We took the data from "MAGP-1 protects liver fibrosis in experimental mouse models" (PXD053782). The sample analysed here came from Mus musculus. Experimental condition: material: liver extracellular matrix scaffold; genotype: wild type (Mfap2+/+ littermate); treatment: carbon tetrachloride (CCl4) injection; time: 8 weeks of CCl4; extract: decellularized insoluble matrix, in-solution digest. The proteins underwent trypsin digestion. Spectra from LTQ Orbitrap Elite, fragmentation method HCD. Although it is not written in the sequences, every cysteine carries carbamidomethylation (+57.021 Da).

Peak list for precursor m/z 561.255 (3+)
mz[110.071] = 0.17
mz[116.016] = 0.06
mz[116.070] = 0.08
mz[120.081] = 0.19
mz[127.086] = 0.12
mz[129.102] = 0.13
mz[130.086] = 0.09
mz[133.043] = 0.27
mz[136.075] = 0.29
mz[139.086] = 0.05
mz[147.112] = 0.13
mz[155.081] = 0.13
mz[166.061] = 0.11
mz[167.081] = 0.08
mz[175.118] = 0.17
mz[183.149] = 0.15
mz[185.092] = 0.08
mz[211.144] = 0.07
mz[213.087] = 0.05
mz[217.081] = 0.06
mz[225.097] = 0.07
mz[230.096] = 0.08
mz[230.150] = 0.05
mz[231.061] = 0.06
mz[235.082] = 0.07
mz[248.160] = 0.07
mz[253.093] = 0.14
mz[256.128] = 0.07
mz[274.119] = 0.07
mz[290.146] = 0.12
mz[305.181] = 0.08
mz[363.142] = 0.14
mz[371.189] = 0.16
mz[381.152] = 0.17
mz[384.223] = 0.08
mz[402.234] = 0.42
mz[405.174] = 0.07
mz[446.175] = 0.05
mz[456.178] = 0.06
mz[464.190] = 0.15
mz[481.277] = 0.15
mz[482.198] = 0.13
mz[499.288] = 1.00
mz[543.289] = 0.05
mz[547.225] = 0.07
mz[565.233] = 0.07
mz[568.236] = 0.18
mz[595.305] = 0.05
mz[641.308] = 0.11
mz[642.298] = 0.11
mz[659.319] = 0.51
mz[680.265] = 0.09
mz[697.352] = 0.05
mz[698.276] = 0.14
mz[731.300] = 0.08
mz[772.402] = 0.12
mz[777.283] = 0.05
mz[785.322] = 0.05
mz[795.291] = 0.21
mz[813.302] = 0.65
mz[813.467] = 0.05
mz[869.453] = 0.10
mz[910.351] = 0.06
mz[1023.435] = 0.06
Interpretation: (+27.99)-HSQTTDDPLCPPGTK
Confidence: more likely than not, 80%
Other candidates: HS(+27.99)QTTDDPLCPPGTK [less likely, 10%]
Same sequence; the site is what is uncertain.
Protein match: Collagen alpha-1(IV) chain (Col4a1, P02463); Species: Mus musculus
Identified fragments under the best match: 110.071 [imm. H], 116.070 [y2-NH3 2+], 127.086 [internal PG-CO], 129.102 [y1-H2O], 130.086 [y1-NH3], 133.043 [imm. C(cam)], 147.112 [y1], 155.081 [internal PG], 166.061 [b1], 183.149 [internal PL-CO], 185.092 [internal DP-CO], 211.144 [internal PL], 213.087 [internal DP], 217.081 [internal TD], 225.097 [a2], 230.150 [y2-H2O], 231.061 [internal DD], 235.082 [b2-H2O], 248.160 [y2], 253.093 [b2], 256.128 [internal PGT], 305.181 [y3], 363.142 [b3-H2O], 381.152 [b3], 384.223 [y4-H2O], 402.234 [y4], 464.190 [b4-H2O], 481.277 [y5-H2O], 482.198 [b4], 499.288 [y5], 565.233 [b5-H2O], 641.308 [y6-H2O], 659.319 [y6], 680.265 [b6-H2O], 698.276 [b6], 772.402 [y7], 795.291 [b7-H2O], 813.302 [b7], 869.453 [y8], 910.351 [b8], 1023.435 [b9]